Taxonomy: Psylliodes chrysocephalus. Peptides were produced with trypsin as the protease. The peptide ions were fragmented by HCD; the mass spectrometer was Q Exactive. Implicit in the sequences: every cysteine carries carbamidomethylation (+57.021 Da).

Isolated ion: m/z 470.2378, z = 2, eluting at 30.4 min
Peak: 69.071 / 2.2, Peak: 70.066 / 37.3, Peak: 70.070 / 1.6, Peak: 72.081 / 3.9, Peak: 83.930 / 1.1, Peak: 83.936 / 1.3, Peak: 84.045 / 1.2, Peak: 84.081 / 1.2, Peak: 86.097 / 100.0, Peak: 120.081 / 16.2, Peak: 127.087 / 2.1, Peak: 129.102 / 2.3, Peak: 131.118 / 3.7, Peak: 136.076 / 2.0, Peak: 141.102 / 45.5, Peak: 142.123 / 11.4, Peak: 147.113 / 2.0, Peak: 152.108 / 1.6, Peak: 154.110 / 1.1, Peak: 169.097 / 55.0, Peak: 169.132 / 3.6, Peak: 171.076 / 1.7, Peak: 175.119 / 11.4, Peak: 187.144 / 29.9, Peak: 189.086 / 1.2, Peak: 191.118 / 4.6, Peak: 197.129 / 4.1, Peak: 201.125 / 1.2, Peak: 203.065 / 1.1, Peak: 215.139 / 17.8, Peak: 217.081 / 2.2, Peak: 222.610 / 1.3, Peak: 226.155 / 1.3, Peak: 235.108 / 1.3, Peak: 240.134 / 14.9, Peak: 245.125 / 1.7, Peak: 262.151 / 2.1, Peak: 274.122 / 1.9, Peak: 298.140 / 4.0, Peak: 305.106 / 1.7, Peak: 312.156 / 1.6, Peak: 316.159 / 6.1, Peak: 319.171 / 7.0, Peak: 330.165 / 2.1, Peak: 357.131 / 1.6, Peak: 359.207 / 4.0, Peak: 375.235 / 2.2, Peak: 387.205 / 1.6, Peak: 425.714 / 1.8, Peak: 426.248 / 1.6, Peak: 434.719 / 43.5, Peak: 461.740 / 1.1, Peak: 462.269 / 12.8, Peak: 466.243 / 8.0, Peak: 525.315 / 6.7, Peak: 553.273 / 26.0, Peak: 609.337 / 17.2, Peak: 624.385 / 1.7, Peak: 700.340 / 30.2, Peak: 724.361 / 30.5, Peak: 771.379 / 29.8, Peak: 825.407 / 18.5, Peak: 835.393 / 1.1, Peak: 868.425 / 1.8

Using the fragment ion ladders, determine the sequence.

Precursor record: m/z 470.2378 | charge 2+ | neutral mass 938.461 Da.

y ions read from the C-terminal end; the starting point is water plus a proton (19.018):
y1 175.119: +156.101 = R
y2 262.151: +87.032 = S
y3 319.171: +57.020 = G
y4 466.243: +147.072 = F
y5 553.273: +87.030 = S
y6 700.340: +147.067 = F
y7 771.379: +71.039 = A
y8 868.425: +97.046 = P
Spacing between the final y ion and MH+: 71.04 = A

Starting from a proton (1.007), the b series reads from the N-terminus:
b2 169.097: +168.090 = tentatively A + P, order unknown
b3 240.134: +71.037 = A
b4 387.205: +147.071 = F

Peptide match APAFSFGSR; calc. mass 938.461 Da.

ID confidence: very high
Matched peaks:
ion	m/z
imm(P)	70.066
imm(F)	120.081
a2	141.102
b2	169.097
y1	175.119
int. FS	235.108
b3	240.134
y2-NH3	245.125
y2	262.151
y3	319.171
a4	359.207
b4	387.205
y8-H2O^2	425.714
y8^2	434.719
y4	466.243
y5	553.273
y6	700.340
y7	771.379
y8	868.425
Probable second peptide in the scan: ITDFSLSR (2+, m/z 469.75): b2 215.139, b3 330.165, y3 375.235, y4 462.269, y5 609.337, y6 724.361, y7 825.407